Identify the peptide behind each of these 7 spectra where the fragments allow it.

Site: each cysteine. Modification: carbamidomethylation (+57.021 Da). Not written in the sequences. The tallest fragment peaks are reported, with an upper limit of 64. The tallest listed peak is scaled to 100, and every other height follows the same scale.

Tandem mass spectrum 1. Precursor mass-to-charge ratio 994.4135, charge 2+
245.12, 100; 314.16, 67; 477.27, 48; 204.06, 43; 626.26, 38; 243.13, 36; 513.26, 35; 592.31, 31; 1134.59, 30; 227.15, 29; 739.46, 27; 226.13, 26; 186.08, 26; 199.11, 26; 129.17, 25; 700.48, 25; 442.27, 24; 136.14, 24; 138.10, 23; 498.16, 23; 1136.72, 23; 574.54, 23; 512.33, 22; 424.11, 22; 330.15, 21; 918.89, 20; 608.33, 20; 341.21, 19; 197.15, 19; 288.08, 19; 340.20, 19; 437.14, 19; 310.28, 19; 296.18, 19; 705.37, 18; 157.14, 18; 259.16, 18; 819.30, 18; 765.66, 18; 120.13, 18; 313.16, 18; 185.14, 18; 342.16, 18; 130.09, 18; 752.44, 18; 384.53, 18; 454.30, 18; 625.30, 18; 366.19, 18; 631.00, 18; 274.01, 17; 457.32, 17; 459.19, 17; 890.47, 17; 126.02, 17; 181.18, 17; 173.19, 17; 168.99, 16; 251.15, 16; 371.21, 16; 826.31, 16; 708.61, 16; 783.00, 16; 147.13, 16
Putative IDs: no peptide assigned

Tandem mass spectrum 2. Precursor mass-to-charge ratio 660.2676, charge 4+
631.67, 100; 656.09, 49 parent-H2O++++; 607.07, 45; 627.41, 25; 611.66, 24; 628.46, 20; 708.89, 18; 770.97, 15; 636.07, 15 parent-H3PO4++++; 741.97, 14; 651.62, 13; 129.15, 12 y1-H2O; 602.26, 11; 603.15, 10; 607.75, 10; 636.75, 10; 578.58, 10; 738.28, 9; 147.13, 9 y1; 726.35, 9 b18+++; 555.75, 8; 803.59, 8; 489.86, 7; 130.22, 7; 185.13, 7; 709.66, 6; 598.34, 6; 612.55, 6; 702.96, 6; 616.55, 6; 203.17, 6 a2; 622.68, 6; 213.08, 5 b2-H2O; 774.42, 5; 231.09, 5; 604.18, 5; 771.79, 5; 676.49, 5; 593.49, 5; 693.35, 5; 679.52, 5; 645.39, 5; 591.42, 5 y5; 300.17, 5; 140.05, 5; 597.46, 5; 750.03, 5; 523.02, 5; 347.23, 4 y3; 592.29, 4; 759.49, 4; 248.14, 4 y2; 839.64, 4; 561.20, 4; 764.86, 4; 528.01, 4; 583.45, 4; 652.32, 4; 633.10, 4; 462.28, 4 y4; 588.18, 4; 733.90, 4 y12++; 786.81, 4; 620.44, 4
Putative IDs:
1. ETSVS[+79.9663]KEDTDHEEKAS[+79.9663]NEDVTK [less likely]
2. ETS[+79.9663]VSKEDTDHEEKAS[+79.9663]NEDVTK [less likely]
3. ETSVSKEDT[+79.9663]DHEEKAS[+79.9663]NEDVTK [less likely]
4. ET[+79.9663]SVSKEDTDHEEKAS[+79.9663]NEDVTK [less likely]
The peaks do not settle the modification site.

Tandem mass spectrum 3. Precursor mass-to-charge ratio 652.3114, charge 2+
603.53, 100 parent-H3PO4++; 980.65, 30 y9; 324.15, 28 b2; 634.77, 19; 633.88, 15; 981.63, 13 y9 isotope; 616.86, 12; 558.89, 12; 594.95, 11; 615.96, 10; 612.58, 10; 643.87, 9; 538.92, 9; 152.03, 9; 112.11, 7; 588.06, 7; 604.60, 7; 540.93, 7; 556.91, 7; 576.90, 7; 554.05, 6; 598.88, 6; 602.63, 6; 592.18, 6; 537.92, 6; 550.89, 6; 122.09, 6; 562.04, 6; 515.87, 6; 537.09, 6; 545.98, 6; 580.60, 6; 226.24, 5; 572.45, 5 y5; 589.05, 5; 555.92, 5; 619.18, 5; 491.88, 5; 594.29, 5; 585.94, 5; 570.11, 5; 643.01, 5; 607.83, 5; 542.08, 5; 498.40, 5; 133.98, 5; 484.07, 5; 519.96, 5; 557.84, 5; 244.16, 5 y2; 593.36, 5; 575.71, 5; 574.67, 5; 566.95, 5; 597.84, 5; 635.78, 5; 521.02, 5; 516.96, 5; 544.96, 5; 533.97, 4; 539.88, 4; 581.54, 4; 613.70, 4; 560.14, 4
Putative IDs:
1. RS[+79.9663]HSSPSQIPK [less likely]
2. RSHSS[+79.9663]PSQIPK [less likely]
3. RSHS[+79.9663]SPSQIPK [less likely]
The peaks do not settle the modification site.

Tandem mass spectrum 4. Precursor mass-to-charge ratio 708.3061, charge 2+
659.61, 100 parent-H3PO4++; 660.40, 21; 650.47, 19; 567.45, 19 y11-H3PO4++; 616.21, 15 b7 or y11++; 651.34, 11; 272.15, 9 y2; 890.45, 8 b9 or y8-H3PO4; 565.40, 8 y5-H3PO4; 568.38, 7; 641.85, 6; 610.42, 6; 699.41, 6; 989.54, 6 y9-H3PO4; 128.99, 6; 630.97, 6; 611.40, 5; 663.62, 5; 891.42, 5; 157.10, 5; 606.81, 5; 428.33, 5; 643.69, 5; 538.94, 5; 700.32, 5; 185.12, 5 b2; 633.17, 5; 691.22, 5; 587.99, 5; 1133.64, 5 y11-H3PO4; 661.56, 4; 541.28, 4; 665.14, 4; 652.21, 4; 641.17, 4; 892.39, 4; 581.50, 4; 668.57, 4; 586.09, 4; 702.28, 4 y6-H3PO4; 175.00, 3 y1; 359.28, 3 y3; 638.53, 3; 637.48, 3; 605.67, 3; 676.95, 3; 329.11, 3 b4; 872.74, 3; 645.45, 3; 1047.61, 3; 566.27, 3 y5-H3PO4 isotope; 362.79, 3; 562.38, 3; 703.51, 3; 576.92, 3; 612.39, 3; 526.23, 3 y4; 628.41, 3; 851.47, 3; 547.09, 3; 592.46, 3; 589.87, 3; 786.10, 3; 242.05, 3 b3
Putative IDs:
1. SPGSVSTHHS[+79.9663]SPR [less likely]
2. SPGSVSTHHSS[+79.9663]PR [less likely]
3. SPGSVS[+79.9663]THHSSPR [less likely]
4. SPGSVST[+79.9663]HHSSPR [less likely]
The peaks do not settle the modification site.

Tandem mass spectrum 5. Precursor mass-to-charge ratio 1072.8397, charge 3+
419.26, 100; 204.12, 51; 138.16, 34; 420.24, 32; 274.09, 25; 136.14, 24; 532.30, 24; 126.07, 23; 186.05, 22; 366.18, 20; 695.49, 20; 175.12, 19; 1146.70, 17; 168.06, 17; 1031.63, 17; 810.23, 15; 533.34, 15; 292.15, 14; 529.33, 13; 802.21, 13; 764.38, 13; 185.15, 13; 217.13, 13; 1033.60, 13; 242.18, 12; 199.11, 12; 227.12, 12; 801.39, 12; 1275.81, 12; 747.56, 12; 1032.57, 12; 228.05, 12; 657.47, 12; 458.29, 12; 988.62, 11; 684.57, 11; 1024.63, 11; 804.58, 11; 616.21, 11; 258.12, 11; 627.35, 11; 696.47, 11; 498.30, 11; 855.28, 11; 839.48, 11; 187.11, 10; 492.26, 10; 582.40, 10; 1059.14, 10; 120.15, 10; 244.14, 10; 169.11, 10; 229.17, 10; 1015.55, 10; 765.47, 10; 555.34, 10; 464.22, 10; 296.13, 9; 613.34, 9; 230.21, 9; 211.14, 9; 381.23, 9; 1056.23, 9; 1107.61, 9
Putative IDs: not identified

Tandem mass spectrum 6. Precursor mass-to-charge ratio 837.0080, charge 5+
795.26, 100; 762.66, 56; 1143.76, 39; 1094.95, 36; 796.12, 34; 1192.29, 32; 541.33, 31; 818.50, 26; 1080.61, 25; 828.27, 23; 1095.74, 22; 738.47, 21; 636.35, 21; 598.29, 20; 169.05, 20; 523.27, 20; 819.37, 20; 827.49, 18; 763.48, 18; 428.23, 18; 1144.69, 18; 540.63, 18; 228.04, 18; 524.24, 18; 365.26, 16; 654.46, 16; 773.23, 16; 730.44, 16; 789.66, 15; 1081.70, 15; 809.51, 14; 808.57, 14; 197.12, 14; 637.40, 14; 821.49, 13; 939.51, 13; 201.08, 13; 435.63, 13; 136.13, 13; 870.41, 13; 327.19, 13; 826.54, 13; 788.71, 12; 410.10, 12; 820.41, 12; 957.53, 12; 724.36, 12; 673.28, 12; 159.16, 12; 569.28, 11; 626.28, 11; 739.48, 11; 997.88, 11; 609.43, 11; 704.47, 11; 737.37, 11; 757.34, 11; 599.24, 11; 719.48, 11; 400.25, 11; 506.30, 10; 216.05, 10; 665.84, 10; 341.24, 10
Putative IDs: unidentified

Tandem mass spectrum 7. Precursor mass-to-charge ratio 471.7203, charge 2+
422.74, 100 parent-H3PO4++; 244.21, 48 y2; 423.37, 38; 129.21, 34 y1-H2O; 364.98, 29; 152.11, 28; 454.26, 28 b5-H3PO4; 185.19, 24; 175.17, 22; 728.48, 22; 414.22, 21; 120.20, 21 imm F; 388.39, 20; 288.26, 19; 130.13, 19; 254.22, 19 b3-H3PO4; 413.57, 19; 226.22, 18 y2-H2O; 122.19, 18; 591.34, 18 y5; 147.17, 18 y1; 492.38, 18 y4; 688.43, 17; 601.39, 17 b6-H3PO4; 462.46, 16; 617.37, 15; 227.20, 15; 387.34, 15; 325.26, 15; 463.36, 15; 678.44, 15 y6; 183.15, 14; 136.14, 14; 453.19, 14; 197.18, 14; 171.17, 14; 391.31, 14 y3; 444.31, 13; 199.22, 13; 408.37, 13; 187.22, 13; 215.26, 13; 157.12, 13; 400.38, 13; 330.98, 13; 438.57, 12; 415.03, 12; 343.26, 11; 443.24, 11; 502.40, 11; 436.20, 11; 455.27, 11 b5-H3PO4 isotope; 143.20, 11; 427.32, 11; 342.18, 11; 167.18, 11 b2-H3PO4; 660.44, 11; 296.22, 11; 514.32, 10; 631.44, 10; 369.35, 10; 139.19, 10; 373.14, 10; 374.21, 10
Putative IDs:
1. S[+79.9663]PSVTFPK [highly likely]

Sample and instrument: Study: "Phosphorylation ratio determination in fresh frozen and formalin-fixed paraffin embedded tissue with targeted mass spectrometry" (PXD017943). Taxonomy: Homo sapiens. What were the spectra measured on? Orbitrap Fusion Lumos. Fragment tolerance: 0.5 m/z.